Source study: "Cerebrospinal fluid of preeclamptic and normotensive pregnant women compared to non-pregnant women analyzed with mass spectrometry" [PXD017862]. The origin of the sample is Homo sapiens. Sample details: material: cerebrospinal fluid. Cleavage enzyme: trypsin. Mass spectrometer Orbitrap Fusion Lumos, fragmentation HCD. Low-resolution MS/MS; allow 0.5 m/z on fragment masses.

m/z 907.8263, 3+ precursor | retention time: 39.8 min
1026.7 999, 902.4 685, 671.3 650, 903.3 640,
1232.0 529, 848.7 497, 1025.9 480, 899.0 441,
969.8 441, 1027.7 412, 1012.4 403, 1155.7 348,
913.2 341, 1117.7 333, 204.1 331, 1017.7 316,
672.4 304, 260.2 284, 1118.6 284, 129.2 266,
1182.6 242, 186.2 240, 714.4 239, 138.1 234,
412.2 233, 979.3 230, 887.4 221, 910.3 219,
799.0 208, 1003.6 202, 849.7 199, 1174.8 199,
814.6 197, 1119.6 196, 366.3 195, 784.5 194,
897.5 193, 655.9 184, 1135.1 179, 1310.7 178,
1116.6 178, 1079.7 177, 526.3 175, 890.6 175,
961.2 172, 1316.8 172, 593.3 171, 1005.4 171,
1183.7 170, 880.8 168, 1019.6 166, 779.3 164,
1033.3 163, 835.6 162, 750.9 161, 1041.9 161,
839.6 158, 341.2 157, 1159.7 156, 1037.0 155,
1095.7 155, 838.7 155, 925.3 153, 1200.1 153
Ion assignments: 129.2 is y1-H2O | 260.2 is y2 | 341.2 is b3 | 655.9 is b12^2+ | 671.3 is y6 | 672.4 is y6 isotope | 784.5 is y7 | 839.6 is b15-H2O^2+ | 848.7 is b15^2+ | 897.5 is y8 | 913.2 is b16^2+ | 969.8 is b17^2+ | 1025.9 is b18^2+ | 1026.7 is y9 | 1027.7 is y9 isotope | 1155.7 is y10 | 1182.6 is b11 | 1183.7 is b11 isotope | 1232.0 is b22^2+ | 1310.7 is b12 | 1316.8 is y23-H2O^2+
First choice: ALRLPPTTTCQQQKEELLPAQDIK, probability 0.90
Mods: none
Molecular formula: C118H201N33O38S
Calculated monoisotopic mass: 2720.4531 Da
Species: Homo sapiens
Measured neutral mass: 2720.457 Da